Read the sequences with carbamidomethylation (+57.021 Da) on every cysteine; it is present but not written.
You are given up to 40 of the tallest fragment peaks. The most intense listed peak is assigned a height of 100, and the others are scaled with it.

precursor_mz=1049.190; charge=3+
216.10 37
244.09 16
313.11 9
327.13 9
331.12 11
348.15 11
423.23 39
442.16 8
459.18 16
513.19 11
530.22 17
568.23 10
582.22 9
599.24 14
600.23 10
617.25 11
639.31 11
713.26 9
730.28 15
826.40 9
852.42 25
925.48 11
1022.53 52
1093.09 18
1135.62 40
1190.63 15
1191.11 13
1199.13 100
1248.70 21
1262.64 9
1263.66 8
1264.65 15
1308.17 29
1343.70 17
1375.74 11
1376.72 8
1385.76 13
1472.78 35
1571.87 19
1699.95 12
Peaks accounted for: b2 at 216.10; internal DQ at 244.09; b3-H2O at 313.11; internal PDN at 327.13; b3 at 331.12; y3 at 423.23; b4-NH3 at 442.16; b4 at 459.18; b5-NH3 at 513.19; b5 at 530.22; b6-H2O at 599.24; b6-NH3 at 600.23; b6 at 617.25; y5 at 639.31; b7-H2O at 730.28; y7 at 852.42; y9 at 1022.53; y20(2+) at 1093.09; y10 at 1135.62; y22-NH3(2+) at 1190.63; y22(2+) at 1199.13; y11 at 1248.70; y23(2+) at 1264.65; y24(2+) at 1308.17; y25(2+) at 1343.70; y12 at 1385.76; y13 at 1472.78; y14 at 1571.87; y15 at 1699.95
Peptide candidates:
* NTDQASMPDNTAAQKVSHLLGINVTDFTR picked at isotope +1, very likely, 90%
Mods: none; Elemental formula: C132H214N40O47S; Theoretical neutral mass: 3143.5306 Da; Intensity explained: 86%; Protein's organism: Homo sapiens

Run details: Taxon: Homo sapiens. Recorded for this sample: material: colon mucosa biopsy (sigmoid); clinical group: ulcerative colitis (non-inflamed tissue); method: nanoLC C18, Q Exactive Plus, positive DDA, label-free. Digestion of the proteins employed trypsin. Fragmentation technique: HCD.